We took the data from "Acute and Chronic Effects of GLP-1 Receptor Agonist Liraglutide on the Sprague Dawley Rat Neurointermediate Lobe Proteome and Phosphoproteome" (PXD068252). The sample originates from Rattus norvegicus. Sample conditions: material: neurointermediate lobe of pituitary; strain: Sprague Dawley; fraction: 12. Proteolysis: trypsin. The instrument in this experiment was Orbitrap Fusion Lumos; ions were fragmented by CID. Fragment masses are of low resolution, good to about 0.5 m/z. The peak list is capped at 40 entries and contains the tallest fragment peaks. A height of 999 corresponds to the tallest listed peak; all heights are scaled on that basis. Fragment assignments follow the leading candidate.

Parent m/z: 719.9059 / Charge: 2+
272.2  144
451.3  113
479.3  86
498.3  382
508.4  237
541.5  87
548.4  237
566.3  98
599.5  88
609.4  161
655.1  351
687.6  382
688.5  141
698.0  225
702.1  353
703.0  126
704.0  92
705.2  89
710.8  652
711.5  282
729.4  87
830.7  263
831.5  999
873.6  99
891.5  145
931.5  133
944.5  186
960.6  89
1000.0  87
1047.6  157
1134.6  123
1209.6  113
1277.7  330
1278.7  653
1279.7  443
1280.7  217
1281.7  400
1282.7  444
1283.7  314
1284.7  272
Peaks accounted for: 508.4 is y2 +GK(tmtpro) | 609.4 is y3 +T | 873.6 is y5 +YT | 960.6 is y6 +S | 1047.6 is y7 +S | 479.3 is b2 +(tmtpro)-SS | 566.3 is b3 +S | 729.4 is b4 +Y | 931.5 is b6 +TT | 548.4 is b3-H2O | 451.3 is y1 or a2 | 710.8 is prec-H2O(2+)
ID: (tmtpro)-SSSYTTGK(tmtpro), secure
Mods: a TMTpro tag on the N-terminus and a TMTpro tag on K8 | Molecular formula: C50[13C]14H105N11[15N]4O21 | Monoisotopic mass: 1437.7961 Da | Precursor error: +0.8 ppm | Share of listed intensity explained: 22% | Bond coverage: 6 of 7 | Neutral mass: 1437.797 Da | Residues the ladder does not order: G7-K8